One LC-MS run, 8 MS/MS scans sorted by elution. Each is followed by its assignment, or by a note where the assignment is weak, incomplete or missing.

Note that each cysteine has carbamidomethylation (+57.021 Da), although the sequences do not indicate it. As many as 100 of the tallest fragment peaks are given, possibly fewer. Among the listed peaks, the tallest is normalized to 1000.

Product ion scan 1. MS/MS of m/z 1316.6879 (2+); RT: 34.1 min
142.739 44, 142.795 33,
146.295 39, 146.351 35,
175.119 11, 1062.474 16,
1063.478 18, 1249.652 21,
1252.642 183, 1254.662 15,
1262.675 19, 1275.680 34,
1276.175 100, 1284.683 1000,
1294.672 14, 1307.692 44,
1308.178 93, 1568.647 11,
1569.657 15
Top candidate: GSSFQTVSALHRENLNKLM(+15.99)TNLR
Posterior probability: 0.60
Runners-up: none of these (confidence 0.40)
Ions assigned:
ion	m/z
y1	175.119
precursor-CH4SO++	1284.683
precursor-H2O++	1307.692
precursor-NH3++	1308.178

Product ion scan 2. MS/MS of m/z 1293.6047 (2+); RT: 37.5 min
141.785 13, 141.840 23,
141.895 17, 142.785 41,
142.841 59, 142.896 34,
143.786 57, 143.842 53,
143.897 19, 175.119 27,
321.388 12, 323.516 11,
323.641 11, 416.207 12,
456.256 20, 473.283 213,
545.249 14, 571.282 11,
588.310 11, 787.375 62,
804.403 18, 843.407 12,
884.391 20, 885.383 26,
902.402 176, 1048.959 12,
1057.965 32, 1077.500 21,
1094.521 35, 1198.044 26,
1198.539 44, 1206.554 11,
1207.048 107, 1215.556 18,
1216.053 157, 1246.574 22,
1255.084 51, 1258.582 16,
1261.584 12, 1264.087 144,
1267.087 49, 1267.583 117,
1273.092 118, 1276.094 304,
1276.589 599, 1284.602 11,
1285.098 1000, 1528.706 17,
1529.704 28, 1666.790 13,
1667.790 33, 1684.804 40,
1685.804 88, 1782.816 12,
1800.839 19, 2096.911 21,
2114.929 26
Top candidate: QMRELEDRFASEASGYQDNIAR
Posterior probability: 0.90
Calculated monoisotopic mass: 2585.1929 Da
Precursor error: +0.8 ppm
Intensity explained: 45%
Bond coverage: 9 of 21
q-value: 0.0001
Protein match: Desmin (DES, P17661)
Protein positions: 348-369
Ions assigned:
ion	m/z
y1	175.119
b3	416.207
y4-NH3	456.256
y4	473.283
b4	545.249
y5-NH3	571.282
y5	588.310
b6	787.375
b7-H2O	884.391
b7-NH3	885.383
b7	902.402
b18-NH3++	1048.959
y10-NH3	1077.500
y10	1094.521
b21-NH3++	1198.044
b21-NH3++ M+1	1198.539
b21++	1206.554
precursor-H2O++	1284.602
precursor-NH3++	1285.098
y14	1528.706
y14 M+1	1529.704
y15-H2O	1666.790
y15	1684.804
y16-NH3	1782.816
b18-NH3	2096.911

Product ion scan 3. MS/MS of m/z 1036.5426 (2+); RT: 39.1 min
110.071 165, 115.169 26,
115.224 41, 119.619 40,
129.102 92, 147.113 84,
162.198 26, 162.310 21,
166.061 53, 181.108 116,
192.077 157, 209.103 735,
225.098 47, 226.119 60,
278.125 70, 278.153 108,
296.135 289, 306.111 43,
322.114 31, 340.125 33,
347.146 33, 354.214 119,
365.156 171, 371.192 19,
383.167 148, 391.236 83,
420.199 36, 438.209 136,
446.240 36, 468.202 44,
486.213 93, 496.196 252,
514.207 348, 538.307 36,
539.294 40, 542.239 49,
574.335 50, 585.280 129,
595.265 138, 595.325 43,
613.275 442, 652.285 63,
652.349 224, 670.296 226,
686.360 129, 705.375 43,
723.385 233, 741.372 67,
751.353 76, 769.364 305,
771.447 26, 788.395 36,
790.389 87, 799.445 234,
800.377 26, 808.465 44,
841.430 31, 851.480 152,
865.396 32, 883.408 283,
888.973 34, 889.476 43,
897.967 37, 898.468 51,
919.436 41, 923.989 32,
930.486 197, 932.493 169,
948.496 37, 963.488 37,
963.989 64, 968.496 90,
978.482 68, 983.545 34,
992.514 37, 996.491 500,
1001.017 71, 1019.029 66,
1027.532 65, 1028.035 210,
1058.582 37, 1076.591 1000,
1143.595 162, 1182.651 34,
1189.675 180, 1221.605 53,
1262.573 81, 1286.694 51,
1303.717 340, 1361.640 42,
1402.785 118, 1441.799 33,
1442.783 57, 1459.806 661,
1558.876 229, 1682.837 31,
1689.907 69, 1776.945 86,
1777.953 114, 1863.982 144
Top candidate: AHSSMVGVNLPQKAGGFLMK
Posterior probability: 0.99
Calculated monoisotopic mass: 2071.0707 Da
Precursor error: -0.0 ppm
Intensity explained: 82%
Bond coverage: 18 of 19
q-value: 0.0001
Protein match: Phosphoglycerate kinase 1 (PGK1, P00558)
Protein positions: 172-191
Ions assigned:
ion	m/z
imm. H	110.071
y1-H2O	129.102
y1	147.113
a2	181.108
b2	209.103
internal-HS	225.098
internal-PQ	226.119
b3-H2O	278.125
y2	278.153
b3	296.135
internal-SSM	306.111
internal-PQK	354.214
b4-H2O	365.156
b4	383.167
y3	391.236
a5	486.213
b5-H2O	496.196
b5	514.207
y4	538.307
internal-PQKAGG	539.294
a6	585.280
b6-H2O	595.265
y5	595.325
b6	613.275
b7-H2O	652.285
y6	652.349
b7	670.296
y7	723.385
a8	741.372
b8-H2O	751.353
b8	769.364
b17++	841.430
y8	851.480
b9-H2O	865.396
b9	883.408
y17++	888.973
y17++ M+1	889.476
b18++	897.967
b18++ M+1	898.468
y18++	932.493
b19++	963.488
b19++ M+1	963.989
a10	968.496
b10-H2O	978.482
y19-NH3++	992.514
b10	996.491
y19++	1001.017
precursor-H2O++	1027.532
precursor-NH3++	1028.035
y10	1076.591
y11	1189.675
b12	1221.605
y12-NH3	1286.694
y12	1303.717
y13	1402.785
y14-NH3	1442.783
y14	1459.806
y15	1558.876
y16	1689.907
y17	1776.945
y17 M+1	1777.953
y18	1863.982

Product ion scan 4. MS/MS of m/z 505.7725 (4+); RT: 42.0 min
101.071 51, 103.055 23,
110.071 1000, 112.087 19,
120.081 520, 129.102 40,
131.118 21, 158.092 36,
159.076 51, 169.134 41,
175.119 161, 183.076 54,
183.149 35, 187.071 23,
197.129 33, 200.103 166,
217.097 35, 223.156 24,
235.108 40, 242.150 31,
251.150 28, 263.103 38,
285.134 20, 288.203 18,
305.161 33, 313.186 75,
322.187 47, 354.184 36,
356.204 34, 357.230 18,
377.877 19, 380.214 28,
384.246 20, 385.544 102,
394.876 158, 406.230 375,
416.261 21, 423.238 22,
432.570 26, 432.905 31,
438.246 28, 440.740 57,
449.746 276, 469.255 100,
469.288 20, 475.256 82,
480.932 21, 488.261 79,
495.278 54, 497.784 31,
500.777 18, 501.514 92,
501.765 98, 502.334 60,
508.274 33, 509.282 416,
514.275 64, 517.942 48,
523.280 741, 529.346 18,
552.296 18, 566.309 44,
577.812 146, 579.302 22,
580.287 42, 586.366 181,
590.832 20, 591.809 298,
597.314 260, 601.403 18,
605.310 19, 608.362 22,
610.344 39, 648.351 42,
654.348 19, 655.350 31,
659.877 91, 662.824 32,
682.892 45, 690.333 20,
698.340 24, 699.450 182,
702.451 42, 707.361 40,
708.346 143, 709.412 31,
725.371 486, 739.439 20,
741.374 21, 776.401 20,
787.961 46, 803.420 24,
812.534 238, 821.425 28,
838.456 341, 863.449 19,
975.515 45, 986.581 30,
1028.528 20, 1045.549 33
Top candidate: RRAQLADSFHLQQFFR
Posterior probability: 0.99
Calculated monoisotopic mass: 2019.0551 Da
Precursor error: +2.9 ppm
Intensity explained: 72%
Bond coverage: 12 of 15
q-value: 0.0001
Protein match: Spectrin alpha chain, non-erythrocytic 1 (SPTAN1, Q13813)
Protein positions: 565-580
Ions assigned:
ion	m/z
imm. Q	101.071
imm. H	110.071
imm. R-NH3	112.087
imm. F	120.081
y1-NH3	158.092
internal-AD-CO	159.076
y1	175.119
internal-AD	187.071
internal-AQ	200.103
internal-SF-H2O	217.097
internal-HL-CO	223.156
internal-SF	235.108
internal-QL	242.150
internal-HL	251.150
internal-FH	285.134
y2-NH3	305.161
internal-AQL	313.186
y2	322.187
internal-RAQ	356.204
b3	384.246
b10+++	394.876
b7++	406.230
b11+++	432.570
b11+++ M+1	432.905
b8-H2O++	440.740
b8++	449.746
y3	469.255
internal-RAQL	469.288
b12+++	475.256
y7++	488.261
b4-NH3	495.278
precursor-NH3++++	501.514
precursor-NH3++++ M+1	501.765
b9-H2O++	514.275
b13+++	517.942
b9++	523.280
y4-H2O	579.302
y4-NH3	580.287
b10++	591.809
y4	597.314
y9++	605.310
b5-NH3	608.362
b11++	648.351
y10++	662.824
y11++	698.340
y5-NH3	708.346
y5	725.371
y6-NH3	821.425
y6	838.456
y7	975.515
b9-NH3	1028.528
b9	1045.549

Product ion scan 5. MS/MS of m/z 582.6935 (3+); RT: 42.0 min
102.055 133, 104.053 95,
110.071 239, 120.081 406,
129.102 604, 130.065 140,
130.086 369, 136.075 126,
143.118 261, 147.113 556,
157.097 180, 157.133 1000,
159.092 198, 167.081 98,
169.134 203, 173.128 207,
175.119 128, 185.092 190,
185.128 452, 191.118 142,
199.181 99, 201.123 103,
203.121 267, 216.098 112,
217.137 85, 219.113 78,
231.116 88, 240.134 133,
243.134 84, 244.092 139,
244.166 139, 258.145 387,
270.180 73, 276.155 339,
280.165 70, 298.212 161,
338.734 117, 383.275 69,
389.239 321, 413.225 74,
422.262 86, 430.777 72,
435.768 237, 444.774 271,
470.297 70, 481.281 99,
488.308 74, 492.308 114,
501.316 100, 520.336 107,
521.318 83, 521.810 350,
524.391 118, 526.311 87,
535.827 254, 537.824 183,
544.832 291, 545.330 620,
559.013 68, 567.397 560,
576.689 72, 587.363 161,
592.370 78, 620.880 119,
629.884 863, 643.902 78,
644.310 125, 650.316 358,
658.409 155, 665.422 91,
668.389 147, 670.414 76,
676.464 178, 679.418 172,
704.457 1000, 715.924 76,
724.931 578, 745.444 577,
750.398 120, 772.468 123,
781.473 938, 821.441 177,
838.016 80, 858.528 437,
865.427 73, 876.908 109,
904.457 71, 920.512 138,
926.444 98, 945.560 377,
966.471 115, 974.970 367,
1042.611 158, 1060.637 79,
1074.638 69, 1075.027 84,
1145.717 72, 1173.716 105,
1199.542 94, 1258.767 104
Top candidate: ALILRHPSLSIGVLEK
Posterior probability: 0.99
Calculated monoisotopic mass: 1745.0563 Da
Precursor error: +1.3 ppm
Intensity explained: 70%
Bond coverage: 15 of 15
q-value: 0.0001
Protein match: L-2-hydroxyglutarate dehydrogenase, mitochondrial (L2HGDH, Q9H9P8)
Protein positions: 66-81
Ions assigned:
ion	m/z
imm. E	102.055
imm. H	110.071
y1-H2O	129.102
y1-NH3	130.086
y1	147.113
internal-GV	157.097
a2	157.133
internal-PS-H2O	167.081
internal-SL-CO	173.128
internal-PS	185.092
b2	185.128
internal-SL	201.123
internal-LE	243.134
y2-H2O	258.145
internal-IGV	270.180
y2	276.155
b3	298.212
internal-ILR	383.275
y3	389.239
b8-H2O++	435.768
b8++	444.774
y4-H2O	470.297
y4	488.308
b9-H2O++	492.308
b9++	501.316
internal-ILRH	520.336
y14+++	521.318
y10++	521.810
b10-H2O++	535.827
b10++	544.832
y5	545.330
y15+++	559.013
b5	567.397
precursor-H2O+++	576.689
b11-H2O++	592.370
b12-H2O++	620.880
b12++	629.884
y6	658.409
y12++	668.389
b13-H2O++	670.414
a6	676.464
b13++	679.418
b6	704.457
y13-H2O++	715.924
y13++	724.931
y7	745.444
y14-H2O++	772.468
y14++	781.473
y15++	838.016
y8	858.528
y9	945.560
y10	1042.611
b12	1258.767

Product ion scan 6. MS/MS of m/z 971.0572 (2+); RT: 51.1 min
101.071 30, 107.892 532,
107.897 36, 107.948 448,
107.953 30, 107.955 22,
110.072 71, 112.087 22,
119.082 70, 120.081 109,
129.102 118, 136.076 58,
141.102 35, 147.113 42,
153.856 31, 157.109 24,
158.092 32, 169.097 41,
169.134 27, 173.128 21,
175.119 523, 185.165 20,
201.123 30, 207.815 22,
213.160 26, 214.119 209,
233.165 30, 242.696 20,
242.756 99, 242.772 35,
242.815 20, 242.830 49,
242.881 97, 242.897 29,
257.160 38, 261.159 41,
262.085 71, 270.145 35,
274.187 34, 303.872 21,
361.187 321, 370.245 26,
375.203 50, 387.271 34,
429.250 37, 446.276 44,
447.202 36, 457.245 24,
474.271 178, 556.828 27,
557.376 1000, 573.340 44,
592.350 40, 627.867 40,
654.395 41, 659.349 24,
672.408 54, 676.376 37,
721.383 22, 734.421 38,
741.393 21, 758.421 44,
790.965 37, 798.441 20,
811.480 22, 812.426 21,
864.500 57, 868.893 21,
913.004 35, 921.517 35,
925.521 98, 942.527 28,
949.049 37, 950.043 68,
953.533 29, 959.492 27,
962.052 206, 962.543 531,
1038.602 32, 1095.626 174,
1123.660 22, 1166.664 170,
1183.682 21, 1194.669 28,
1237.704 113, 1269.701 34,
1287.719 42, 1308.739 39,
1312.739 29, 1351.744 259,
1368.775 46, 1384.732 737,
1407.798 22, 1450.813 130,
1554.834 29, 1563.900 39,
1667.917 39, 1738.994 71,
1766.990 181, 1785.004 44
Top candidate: VNFLVNAAGINRDGLLVR
Posterior probability: 0.99
Calculated monoisotopic mass: 1940.0956 Da
Precursor error: +2.2 ppm
Intensity explained: 70%
Bond coverage: 14 of 17
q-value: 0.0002
Protein match: 3-oxoacyl-[acyl-carrier-protein] reductase (CBR4, Q8N4T8)
Protein positions: 77-94
Ions assigned:
ion	m/z
imm. R-NH3	112.087
imm. F	120.081
y1-H2O	157.109
y1-NH3	158.092
y1	175.119
internal-LV-CO	185.165
internal-LV	213.160
b2	214.119
internal-FL-CO	233.165
y2-NH3	257.160
internal-FL	261.159
y2	274.187
b3	361.187
y3-NH3	370.245
internal-NFL	375.203
y3	387.271
a4	446.276
b4-NH3	457.245
b4	474.271
y10++	556.828
y5	557.376
b5	573.340
y11++	592.350
y12++	627.867
y6-H2O	654.395
y6	672.408
y13-NH3++	676.376
b14++	721.383
y14++	734.421
b7-NH3	741.393
b7	758.421
y15++	790.965
y7-NH3	811.480
b8-NH3	812.426
y16++	864.500
y17-NH3++	913.004
y17++	921.517
y8-NH3	925.521
precursor-H2O++	962.052
precursor-NH3++	962.543
y9-NH3	1038.602
y10-NH3	1095.626
y11-NH3	1166.664
y11	1183.682
y12-NH3	1237.704
b12	1269.701
y13-NH3	1351.744
y13	1368.775
b13	1384.732
y14-NH3	1450.813
b15	1554.834
y15-NH3	1563.900
b16	1667.917
a17	1738.994
b17	1766.990

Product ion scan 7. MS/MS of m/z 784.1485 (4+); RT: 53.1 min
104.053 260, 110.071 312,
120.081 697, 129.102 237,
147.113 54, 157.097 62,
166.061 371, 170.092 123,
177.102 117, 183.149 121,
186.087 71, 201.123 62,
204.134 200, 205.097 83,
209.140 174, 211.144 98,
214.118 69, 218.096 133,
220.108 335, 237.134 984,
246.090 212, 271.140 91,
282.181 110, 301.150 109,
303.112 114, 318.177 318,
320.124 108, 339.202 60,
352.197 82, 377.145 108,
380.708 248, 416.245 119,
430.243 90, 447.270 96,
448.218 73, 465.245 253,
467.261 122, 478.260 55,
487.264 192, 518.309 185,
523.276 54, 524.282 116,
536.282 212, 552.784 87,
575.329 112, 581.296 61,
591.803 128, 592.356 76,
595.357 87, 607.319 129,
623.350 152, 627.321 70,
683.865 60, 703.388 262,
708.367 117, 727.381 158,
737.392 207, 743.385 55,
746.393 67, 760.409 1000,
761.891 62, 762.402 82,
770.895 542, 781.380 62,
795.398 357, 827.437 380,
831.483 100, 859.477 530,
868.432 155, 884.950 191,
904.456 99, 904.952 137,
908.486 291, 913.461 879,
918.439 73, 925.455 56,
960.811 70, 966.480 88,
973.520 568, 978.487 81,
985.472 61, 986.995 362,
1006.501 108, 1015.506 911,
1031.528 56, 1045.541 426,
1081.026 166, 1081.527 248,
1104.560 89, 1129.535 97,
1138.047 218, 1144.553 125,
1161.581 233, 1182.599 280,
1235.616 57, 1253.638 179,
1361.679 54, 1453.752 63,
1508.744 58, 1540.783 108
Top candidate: VHPLAGQGVNMGFGDISSLAHHLSTAAFNGK
Posterior probability: 0.99
Calculated monoisotopic mass: 3132.5563 Da
Precursor error: +2.7 ppm
Intensity explained: 89%
Bond coverage: 28 of 30
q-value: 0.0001
Protein match: Ubiquinone biosynthesis monooxygenase COQ6, mitochondrial (COQ6, Q9Y2Z9)
Protein positions: 371-401
Ions assigned:
ion	m/z
imm. M	104.053
imm. H	110.071
imm. F	120.081
y1-H2O	129.102
y1	147.113
internal-GV	157.097
internal-GF-CO	177.102
internal-PL-CO	183.149
internal-GQ	186.087
internal-IS	201.123
y2	204.134
internal-GF	205.097
a2	209.140
internal-PL	211.144
internal-VN	214.118
internal-NM-CO	218.096
b2	237.134
internal-NM	246.090
internal-GVN	271.140
internal-PLA	282.181
y3-NH3	301.150
internal-NMG	303.112
y3	318.177
internal-FGD	320.124
internal-PLAG	339.202
b7++	352.197
internal-GFGD	377.145
b8++	380.708
b9++	430.243
b4	447.270
y4-NH3	448.218
y4	465.245
internal-PLAGQ	467.261
b10-H2O++	478.260
b10++	487.264
b5	518.309
y10++	523.276
internal-PLAGQG	524.282
y5	536.282
b11++	552.784
b6	575.329
b12++	581.296
y11++	591.803
y6	607.319
y12++	627.321
y13++	683.865
b7	703.388
y7	708.367
y14++	727.381
b8-NH3	743.385
b8	760.409
y15-H2O++	761.891
y15++	770.895
y8	795.398
y16++	827.437
a9	831.483
b9	859.477
y17++	884.950
y18-H2O++	904.456
y18-NH3++	904.952
y9	908.486
y18++	913.461
y29+++	966.480
b10	973.520
y19-NH3++	978.487
y19++	986.995
y20-H2O++	1006.501
y20++	1015.506
y10	1045.541
y21++	1081.026
y21++ M+1	1081.527
b11	1104.560
y22-NH3++	1129.535
y22++	1138.047
b12-NH3	1144.553
b12	1161.581
y11	1182.599
y12-H2O	1235.616
y12	1253.638
y14	1453.752
y30-H2O++	1508.744
y15	1540.783

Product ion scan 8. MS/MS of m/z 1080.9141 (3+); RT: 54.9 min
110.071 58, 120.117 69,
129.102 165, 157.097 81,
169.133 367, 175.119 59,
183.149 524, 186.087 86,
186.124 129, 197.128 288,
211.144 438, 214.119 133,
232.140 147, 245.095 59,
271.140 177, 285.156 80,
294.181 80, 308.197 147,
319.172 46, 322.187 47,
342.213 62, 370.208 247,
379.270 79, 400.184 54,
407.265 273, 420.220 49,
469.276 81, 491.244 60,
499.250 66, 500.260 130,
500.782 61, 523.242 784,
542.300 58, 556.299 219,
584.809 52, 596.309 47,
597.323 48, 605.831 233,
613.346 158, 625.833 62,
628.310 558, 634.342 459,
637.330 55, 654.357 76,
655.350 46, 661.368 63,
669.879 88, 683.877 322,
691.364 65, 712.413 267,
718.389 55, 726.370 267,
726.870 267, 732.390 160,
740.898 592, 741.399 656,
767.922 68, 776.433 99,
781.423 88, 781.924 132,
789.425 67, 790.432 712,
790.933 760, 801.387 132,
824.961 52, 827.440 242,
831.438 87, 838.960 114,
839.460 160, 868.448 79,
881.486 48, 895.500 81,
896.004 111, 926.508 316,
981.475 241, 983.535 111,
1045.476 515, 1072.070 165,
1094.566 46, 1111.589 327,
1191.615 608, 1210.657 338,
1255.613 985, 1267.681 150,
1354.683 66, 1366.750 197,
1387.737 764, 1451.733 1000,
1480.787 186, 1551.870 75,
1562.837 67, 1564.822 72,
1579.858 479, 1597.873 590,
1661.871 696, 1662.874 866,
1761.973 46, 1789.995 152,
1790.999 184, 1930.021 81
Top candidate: KYAHLVDVGQVGVNVPIPVPLPM(+15.99)FSFTGSR
Posterior probability: 0.99
Calculated monoisotopic mass: 3239.7165 Da
Precursor error: +1.2 ppm
Intensity explained: 92%
Bond coverage: 21 of 29
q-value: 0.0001
Protein match: Methylmalonate-semialdehyde/malonate-semialdehyde dehydrogenase [acylating], mitochondrial (ALDH6A1, Q02252)
Protein positions: 459-488
Ions assigned:
ion	m/z
imm. H	110.071
internal-VG-CO	129.102
internal-VG	157.097
internal-VP-CO	169.133
y1	175.119
internal-PI-CO	183.149
internal-GQ	186.087
internal-VN-CO	186.124
internal-VP	197.128
internal-PI	211.144
internal-VN	214.119
internal-PM(+15.99)	245.095
internal-GVN	271.140
internal-VGQ	285.156
internal-PVP	294.181
internal-PIP	308.197
y3	319.172
internal-AHL	322.187
internal-VGVN	370.208
internal-DVGQ	400.184
internal-VPIP	407.265
y4	420.220
y9-CH4SO++	491.244
b4	500.260
y9++	523.242
b10++	556.299
y11-CH4SO++	596.309
b11-NH3++	597.323
b11++	605.831
b5	613.346
b12-NH3++	625.833
y11++	628.310
b12++	634.342
b13++	683.877
b6	712.413
y13++	726.370
y13++ M+1	726.870
b14-NH3++	732.390
b14++	740.898
b14++ M+1	741.399
b15-H2O++	781.423
b15-NH3++	781.924
b15++	790.432
b15++ M+1	790.933
y7	801.387
b7	827.440
y15++	831.438
b16++	838.960
b16++ M+1	839.460
b17++	895.500
b17++ M+1	896.004
b8	926.508
y9-CH4SO	981.475
b9	983.535
y9	1045.476
b10-NH3	1094.566
b10	1111.589
y11-CH4SO	1191.615
b11	1210.657
y11	1255.613
b12	1267.681
y12	1354.683
b13	1366.750
y13-CH4SO	1387.737
y13	1451.733
b14	1480.787
a15	1551.870
b15-NH3	1562.837
y14	1564.822
b15	1579.858
y15-CH4SO	1597.873
y15	1661.871
y15 M+1	1662.874
b17	1789.995
b17 M+1	1790.999

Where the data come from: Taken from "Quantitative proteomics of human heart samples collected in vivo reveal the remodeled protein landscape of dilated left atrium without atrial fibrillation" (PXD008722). Source species: Homo sapiens. Experimental condition: material: right atrium biopsy; clinical group: mitral valve regurgitation; fraction: 6. Protein digestion was performed with trypsin. Acquisition details: instrument Q Exactive, fragmentation HCD.